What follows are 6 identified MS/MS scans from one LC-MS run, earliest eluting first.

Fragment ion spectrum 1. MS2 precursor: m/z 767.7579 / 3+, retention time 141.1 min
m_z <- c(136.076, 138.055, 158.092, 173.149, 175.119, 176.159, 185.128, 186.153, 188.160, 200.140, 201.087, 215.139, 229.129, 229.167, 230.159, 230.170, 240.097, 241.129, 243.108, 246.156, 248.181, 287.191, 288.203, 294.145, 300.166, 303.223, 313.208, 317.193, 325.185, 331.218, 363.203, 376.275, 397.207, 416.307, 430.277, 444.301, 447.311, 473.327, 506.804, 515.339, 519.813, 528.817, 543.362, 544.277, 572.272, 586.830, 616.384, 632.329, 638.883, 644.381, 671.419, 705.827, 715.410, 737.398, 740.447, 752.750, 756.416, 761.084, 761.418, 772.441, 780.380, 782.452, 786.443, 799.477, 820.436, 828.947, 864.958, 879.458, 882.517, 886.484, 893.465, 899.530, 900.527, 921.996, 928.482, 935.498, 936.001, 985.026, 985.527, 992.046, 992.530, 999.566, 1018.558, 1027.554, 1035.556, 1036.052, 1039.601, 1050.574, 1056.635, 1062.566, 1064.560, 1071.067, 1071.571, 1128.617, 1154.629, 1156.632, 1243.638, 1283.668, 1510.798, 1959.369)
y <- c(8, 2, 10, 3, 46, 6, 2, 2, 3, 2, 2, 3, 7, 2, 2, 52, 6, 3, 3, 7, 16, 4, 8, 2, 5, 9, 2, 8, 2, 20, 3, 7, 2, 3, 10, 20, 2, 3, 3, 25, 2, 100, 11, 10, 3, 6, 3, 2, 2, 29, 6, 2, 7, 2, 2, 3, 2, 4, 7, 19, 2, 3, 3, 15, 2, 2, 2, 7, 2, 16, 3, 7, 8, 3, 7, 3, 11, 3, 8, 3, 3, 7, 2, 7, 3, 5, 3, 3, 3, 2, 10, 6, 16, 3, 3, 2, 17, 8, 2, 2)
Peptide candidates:
1. (tmt)-TLAEQNLEDTRQQLLAAR with an M+2 precursor (prob. 0.99)
PTMs: a TMT 6/10/11-plex tag on the N-terminus; Intensity explained: 70%; Cleavages seen: 16 of 17
Annotated peaks: 158.092 y1-NH3, 175.119 y1, 185.128 internal LA, 201.087 internal AE, 229.129 y2-NH3, 230.170 intact tag, 243.108 internal QN, 246.156 y2, 300.166 y3-NH3, 303.223 a1, 317.193 y3, 331.218 b1, 416.307 a2, 430.277 y4, 444.301 b2, 515.339 b3, 519.813 y9-H2O 2+, 528.817 y9 2+, 543.362 y5, 616.384 a4, 644.381 b4, 671.419 y6, 761.084 parent-H2O 3+, 761.418 parent-NH3 3+, 772.441 b5, 782.452 y7-NH3, 799.477 y7, 886.484 b6, 928.482 y16 2+, 935.498 b14 2+, 936.001 b14 2+ isotope, 985.026 y17 2+, 985.527 y17 2+ isotope, 992.046 b15 2+, 999.566 b7, 1018.558 b16-H2O 2+, 1027.554 b16 2+, 1039.601 y9-NH3, 1056.635 y9, 1128.617 b8, 1154.629 y10-NH3, 1243.638 b9, 1283.668 y11-NH3, 1510.798 y13-NH3

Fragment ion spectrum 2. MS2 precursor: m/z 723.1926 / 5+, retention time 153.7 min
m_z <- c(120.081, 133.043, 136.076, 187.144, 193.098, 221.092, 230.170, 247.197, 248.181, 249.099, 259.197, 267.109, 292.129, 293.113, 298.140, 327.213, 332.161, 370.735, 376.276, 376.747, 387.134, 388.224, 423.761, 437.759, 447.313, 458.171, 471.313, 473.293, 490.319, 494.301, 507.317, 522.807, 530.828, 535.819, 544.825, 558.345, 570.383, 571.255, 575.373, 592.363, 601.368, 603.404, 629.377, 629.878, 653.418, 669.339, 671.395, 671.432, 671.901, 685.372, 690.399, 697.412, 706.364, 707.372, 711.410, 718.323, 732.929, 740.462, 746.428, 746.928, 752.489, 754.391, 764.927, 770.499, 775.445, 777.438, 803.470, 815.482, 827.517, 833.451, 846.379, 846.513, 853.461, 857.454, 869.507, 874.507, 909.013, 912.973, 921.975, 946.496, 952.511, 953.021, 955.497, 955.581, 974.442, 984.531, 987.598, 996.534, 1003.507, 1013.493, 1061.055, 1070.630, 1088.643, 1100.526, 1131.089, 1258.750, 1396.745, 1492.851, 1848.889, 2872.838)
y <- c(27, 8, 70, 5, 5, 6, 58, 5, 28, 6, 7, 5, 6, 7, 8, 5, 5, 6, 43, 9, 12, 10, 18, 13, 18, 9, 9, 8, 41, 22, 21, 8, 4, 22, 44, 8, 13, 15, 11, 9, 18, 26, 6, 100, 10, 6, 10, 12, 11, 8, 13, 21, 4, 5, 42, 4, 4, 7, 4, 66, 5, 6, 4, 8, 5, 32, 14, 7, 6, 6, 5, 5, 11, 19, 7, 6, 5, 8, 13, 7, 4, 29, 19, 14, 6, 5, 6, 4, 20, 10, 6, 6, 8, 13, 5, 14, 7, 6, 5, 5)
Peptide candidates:
1. (tmt)-RFGANVLTIGYAIYEC(cam)PDK(tmt)DEHLNK(tmt) with an M+1 precursor (prob. 0.99)
PTMs: a TMT 6/10/11-plex tag on the N-terminus, carbamidomethylation on C16, a TMT 6/10/11-plex tag on K19 and a TMT 6/10/11-plex tag on K25; Intensity explained: 65%; Cleavages seen: 19 of 24
Annotated peaks: 120.081 immonium F, 133.043 immonium C(cam), 136.076 immonium Y, 193.098 internal GY-CO, 221.092 internal GY, 230.170 intact tag, 249.099 internal EH-H2O, 267.109 internal EH, 292.129 internal GYA, 293.113 internal YE, 370.735 y4 2+, 376.276 y1, 387.134 internal EC(cam)P, 388.224 b5 2+, 437.759 b6 2+, 473.293 y2-NH3, 490.319 y2, 494.301 b7 2+, 535.819 b8-H2O 2+, 544.825 b8 2+, 592.363 b9-H2O 2+, 601.368 b9 2+, 603.404 y3, 629.878 b10 2+, 669.339 y12 3+, 671.395 y7 2+, 671.901 y7 2+ isotope, 685.372 internal PDK(tmt)D, 711.410 b11 2+, 740.462 y4, 746.928 b12 2+, 775.445 b5, 777.438 y9 2+, 803.470 b13 2+, 846.513 a6, 857.454 y10 2+, 869.507 y5, 874.507 b6, 912.973 y11-H2O 2+, 921.975 y11 2+, 984.531 y6, 987.598 b7, 1003.507 y12 2+, 1070.630 b8-H2O, 1088.643 b8, 1258.750 b10, 1492.851 b12

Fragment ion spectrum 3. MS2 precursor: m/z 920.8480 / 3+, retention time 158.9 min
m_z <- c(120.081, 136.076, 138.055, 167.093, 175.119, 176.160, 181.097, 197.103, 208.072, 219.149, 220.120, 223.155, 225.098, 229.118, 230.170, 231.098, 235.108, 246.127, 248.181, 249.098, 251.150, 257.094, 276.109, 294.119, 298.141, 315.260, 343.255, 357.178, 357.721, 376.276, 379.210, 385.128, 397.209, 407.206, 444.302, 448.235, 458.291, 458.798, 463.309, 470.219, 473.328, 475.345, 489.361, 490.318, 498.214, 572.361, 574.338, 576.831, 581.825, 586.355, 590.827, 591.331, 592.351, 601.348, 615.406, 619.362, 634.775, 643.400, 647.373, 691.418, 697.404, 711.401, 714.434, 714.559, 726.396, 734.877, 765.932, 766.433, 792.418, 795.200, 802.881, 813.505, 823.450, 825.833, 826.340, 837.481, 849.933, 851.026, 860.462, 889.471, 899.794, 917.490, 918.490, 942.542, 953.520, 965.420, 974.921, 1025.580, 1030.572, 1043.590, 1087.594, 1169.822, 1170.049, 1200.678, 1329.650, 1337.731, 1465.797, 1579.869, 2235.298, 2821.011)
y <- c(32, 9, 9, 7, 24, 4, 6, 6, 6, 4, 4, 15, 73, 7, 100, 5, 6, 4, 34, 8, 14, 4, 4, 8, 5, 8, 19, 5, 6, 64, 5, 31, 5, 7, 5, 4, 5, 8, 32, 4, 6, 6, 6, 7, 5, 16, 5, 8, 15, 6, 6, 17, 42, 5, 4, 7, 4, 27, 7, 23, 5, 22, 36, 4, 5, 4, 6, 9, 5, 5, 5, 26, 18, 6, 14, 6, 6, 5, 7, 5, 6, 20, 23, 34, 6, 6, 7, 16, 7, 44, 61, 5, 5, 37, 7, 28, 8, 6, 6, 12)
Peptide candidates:
1. (tmt)-LTQAAVETHLQHLGIGGELIMAAR with an M+2 precursor (prob. 0.99)
PTMs: a TMT 6/10/11-plex tag on the N-terminus; Intensity explained: 46%; Cleavages seen: 18 of 23
Annotated peaks: 175.119 y1, 230.170 intact tag, 315.260 a1, 343.255 b1, 357.178 internal IGGE, 379.210 internal HLQ, 444.302 b2, 448.235 y4, 572.361 b3, 581.825 b9-H2O 2+, 590.827 b9 2+, 591.331 b9 2+ isotope, 615.406 a4, 643.400 b4, 647.373 b10 2+, 697.404 b5-NH3, 711.401 b11 2+, 714.434 b5, 813.505 b6, 860.462 y8, 917.490 y9, 918.490 y9 isotope, 942.542 b7, 1025.580 b8-H2O, 1030.572 y10, 1043.590 b8, 1087.594 y11, 1200.678 y12, 1337.731 y13, 1465.797 y14

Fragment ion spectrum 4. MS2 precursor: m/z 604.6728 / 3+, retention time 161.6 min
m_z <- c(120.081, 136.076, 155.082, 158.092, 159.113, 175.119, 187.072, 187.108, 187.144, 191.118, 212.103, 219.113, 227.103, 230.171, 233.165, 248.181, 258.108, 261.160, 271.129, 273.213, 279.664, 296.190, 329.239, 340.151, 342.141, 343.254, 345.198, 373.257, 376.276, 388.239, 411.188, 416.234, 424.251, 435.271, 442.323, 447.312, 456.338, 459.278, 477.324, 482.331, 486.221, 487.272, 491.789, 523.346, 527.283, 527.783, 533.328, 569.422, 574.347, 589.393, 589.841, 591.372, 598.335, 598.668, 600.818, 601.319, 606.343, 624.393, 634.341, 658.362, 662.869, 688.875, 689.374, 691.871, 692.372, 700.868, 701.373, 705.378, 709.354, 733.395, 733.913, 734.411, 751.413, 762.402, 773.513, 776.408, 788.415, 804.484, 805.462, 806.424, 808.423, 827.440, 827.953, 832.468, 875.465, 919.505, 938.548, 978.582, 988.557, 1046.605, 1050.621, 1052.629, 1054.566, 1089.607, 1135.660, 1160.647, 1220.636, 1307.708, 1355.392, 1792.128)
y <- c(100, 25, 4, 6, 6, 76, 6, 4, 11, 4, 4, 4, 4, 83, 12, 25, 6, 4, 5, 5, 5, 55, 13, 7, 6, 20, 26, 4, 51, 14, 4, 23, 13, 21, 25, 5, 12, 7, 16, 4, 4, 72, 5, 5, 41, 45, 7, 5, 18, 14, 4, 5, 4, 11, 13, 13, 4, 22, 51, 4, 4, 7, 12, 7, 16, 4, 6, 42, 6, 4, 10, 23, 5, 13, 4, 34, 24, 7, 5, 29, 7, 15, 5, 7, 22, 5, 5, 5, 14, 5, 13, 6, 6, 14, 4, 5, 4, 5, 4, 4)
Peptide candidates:
1. (tmt)-DAAFATLVSDRFLR with an M+1 precursor (prob. 0.99)
PTMs: a TMT 6/10/11-plex tag on the N-terminus; Intensity explained: 57%; Cleavages seen: 11 of 13
Annotated peaks: 120.081 immonium F, 158.092 y1-NH3, 159.113 internal VS-CO, 175.119 y1, 187.108 internal VS, 191.118 internal AF-CO, 219.113 internal AF, 230.171 intact tag, 233.165 internal FL-CO, 261.160 internal FL, 296.190 y4 2+, 345.198 b1, 388.239 a2, 416.234 b2, 435.271 y3, 459.278 a3, 487.272 b3, 574.347 y4-NH3, 591.372 y4, 598.335 parent-H2O 3+, 598.668 parent-NH3 3+, 606.343 a4, 634.341 b4, 662.869 y11 2+, 688.875 b11 2+, 689.374 y5-NH3, 705.378 b5, 733.913 y13 2+, 734.411 y13 2+ isotope, 762.402 b12 2+, 776.408 y6-NH3, 788.415 b6-H2O, 806.424 b6, 919.505 b7, 988.557 y8-NH3, 1089.607 y9-NH3, 1160.647 y10-NH3, 1220.636 b10, 1307.708 y11-NH3

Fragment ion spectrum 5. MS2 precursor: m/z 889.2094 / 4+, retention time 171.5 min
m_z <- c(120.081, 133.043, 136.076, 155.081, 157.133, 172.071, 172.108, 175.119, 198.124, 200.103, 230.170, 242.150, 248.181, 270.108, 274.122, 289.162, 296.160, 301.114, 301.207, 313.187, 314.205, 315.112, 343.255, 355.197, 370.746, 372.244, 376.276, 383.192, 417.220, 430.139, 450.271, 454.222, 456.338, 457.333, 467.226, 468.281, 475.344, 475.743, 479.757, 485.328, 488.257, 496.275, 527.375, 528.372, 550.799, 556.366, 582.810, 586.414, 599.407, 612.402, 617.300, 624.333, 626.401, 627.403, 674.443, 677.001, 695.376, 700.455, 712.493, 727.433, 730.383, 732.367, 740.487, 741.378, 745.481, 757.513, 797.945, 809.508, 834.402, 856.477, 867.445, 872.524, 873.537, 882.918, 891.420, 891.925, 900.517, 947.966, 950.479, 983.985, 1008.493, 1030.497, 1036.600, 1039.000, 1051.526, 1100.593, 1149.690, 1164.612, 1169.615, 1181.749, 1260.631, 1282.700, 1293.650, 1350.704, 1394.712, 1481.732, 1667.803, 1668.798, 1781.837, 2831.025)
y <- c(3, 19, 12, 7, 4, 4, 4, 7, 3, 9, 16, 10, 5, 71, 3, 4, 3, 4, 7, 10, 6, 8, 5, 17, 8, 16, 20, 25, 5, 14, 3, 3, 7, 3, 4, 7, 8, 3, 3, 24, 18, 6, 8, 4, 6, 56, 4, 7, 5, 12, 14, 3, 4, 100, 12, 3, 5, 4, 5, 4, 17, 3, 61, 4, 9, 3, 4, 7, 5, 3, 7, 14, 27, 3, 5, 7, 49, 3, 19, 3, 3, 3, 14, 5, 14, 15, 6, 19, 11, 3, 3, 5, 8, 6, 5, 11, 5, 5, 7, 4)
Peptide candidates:
1. (tmt)-AALAALC(cam)PGDLIQAINGESTELM(ox)THLEAQNR with an M+1 precursor (prob. 0.85)
2. (tmt)-AALAALC(cam)PGDLIQAIN(deam)GESTELM(ox)THLEAQNR (prob. 0.15)
Either deamidation, or the instrument picked a heavier isotope.
PTMs: a TMT 6/10/11-plex tag on the N-terminus, carbamidomethylation on C7 and oxidation on M23; Intensity explained: 68%; Cleavages seen: 16 of 30
Annotated peaks (best match): 133.043 immonium C(cam), 155.081 internal PG, 172.071 internal NG, 172.108 internal QA-CO, 175.119 y1, 200.103 internal QA, 230.170 intact tag, 242.150 internal IQ, 270.108 internal PGD, 274.122 internal LC(cam), 289.162 y2, 301.114 internal NGE, 301.207 b1, 313.187 internal IQA, 315.112 internal C(cam)PG, 372.244 b2, 383.192 internal PGDL, 417.220 y3, 430.139 internal C(cam)PGD, 457.333 a3, 475.743 y8-H2O 2+, 485.328 b3, 488.257 y4, 496.275 internal PGDLI, 528.372 a4, 556.366 b4, 599.407 a5, 617.300 y5, 624.333 internal PGDLIQ, 627.403 b5, 712.493 a6, 730.383 y6, 740.487 b6, 867.445 y7, 872.524 a7, 900.517 b7, 950.479 y8-H2O, 1051.526 y9-CH4SO, 1164.612 y10-CH4SO, 1169.615 b10, 1282.700 b11, 1293.650 y11-CH4SO, 1481.732 y13-CH4SO, 1667.803 y15-CH4SO, 1668.798 y15-CH4SO isotope, 1781.837 y16-CH4SO

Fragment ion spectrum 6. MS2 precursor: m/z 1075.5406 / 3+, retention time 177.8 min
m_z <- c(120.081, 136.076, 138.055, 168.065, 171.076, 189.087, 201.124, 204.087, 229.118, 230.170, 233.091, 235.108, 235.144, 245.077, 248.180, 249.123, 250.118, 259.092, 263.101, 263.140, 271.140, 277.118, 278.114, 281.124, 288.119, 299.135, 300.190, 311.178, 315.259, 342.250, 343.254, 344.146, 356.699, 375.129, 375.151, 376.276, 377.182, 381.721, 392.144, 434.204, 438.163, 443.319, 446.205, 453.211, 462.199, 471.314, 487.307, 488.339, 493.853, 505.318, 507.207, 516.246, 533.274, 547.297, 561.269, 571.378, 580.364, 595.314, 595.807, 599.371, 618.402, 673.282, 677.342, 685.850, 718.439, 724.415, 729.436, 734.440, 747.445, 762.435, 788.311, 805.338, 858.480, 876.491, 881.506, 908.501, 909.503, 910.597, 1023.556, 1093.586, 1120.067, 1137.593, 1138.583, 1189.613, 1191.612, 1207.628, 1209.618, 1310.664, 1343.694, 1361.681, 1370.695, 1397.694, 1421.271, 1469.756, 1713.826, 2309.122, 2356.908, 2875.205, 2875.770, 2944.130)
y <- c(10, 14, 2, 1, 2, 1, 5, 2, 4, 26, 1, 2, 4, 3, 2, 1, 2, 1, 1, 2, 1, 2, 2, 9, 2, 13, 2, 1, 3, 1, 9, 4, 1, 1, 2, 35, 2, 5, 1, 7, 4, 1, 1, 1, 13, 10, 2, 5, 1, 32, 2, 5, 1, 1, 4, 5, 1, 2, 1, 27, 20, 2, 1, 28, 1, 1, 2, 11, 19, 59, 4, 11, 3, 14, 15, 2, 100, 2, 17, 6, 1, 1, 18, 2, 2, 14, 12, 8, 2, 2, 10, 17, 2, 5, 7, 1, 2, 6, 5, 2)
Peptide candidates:
1. (tmt)-IQQYFPSNYVEDISTADFEELEK(tmt) with an M+1 precursor (prob. 0.99)
PTMs: a TMT 6/10/11-plex tag on the N-terminus and a TMT 6/10/11-plex tag on K23; Intensity explained: 83%; Cleavages seen: 20 of 22
Annotated peaks: 120.081 immonium F, 136.076 immonium Y, 171.076 internal ST-H2O, 189.087 internal ST, 201.124 internal IS, 229.118 internal VE, 230.170 intact tag, 235.108 internal DF-CO, 235.144 internal YV-CO, 245.077 internal ED, 249.123 internal FE-CO, 250.118 internal NY-CO, 259.092 internal EE, 263.101 internal DF, 263.140 internal YV, 277.118 internal FE, 278.114 internal NY, 281.124 internal PSN-H2O, 288.119 internal TAD, 299.135 internal PSN, 315.259 a1, 343.254 b1, 344.146 internal VED, 375.151 internal STAD, 376.276 y1, 377.182 internal NYV, 392.144 internal DFE, 443.319 a2, 446.205 internal FPSN, 462.199 internal PSNY, 471.314 b2, 487.307 y2-H2O, 505.318 y2, 507.207 internal YVED, 561.269 internal PSNYV, 571.378 a3, 599.371 b3, 618.402 y3, 729.436 y4-H2O, 734.440 a4, 747.445 y4, 762.435 b4, 858.480 y5-H2O, 876.491 y5, 881.506 a5, 909.503 b5, 1023.556 y6, 1093.586 b7, 1138.583 y7, 1189.613 b8-H2O, 1191.612 y8-H2O, 1207.628 b8, 1209.618 y8, 1310.664 y9, 1370.695 b9, 1397.694 y10, 1469.756 b10, 1713.826 b12

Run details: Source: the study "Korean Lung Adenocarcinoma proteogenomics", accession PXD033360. Species: Homo sapiens. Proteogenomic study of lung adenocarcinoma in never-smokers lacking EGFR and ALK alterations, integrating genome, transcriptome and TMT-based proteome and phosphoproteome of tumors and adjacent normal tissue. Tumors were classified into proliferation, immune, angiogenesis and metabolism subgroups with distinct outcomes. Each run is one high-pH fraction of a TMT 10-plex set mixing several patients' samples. Sample conditions: material: lung tissue; clinical group: never-smoker lung adenocarcinoma without EGFR or ALK alteration; extract: tryptic peptides, high-pH reversed-phase fraction, global proteome; fraction: 12. The proteins were cleaved with trypsin. Instrument: Q Exactive, HCD.